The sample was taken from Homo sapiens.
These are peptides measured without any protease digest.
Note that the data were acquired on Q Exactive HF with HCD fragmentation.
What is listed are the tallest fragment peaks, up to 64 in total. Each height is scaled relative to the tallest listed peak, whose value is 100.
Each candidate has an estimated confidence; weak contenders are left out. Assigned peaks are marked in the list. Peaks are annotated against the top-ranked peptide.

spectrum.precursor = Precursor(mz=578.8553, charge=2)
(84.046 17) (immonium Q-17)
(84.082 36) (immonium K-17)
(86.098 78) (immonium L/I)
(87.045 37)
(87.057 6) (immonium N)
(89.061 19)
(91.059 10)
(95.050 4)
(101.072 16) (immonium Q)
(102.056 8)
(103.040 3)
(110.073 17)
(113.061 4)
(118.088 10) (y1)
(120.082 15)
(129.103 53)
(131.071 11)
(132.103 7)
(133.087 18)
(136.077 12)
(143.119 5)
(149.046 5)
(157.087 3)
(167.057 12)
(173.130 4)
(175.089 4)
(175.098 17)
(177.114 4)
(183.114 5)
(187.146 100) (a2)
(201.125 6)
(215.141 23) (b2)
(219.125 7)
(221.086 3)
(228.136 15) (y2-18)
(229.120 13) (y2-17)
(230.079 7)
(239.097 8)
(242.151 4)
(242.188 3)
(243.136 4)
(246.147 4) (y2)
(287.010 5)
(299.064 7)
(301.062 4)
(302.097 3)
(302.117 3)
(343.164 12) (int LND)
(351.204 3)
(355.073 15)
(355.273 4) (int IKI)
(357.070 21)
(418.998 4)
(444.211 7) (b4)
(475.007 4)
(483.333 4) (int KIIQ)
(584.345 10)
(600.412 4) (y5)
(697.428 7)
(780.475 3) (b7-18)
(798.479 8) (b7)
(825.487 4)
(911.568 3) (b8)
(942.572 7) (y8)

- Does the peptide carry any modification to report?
  The answer is no.

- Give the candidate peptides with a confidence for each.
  {"TLNDIKIIQV": "high, 99%"}

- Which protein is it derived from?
  Probable E3 ubiquitin-protein ligase HERC6 (HERC6, Q8IVU3), residues 124 to 133.

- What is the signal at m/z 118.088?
  The annotation at m/z 118.088 is y1, which stands for the last residue (V), charge 1+.

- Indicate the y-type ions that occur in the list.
  y1, y2, y5 and y8.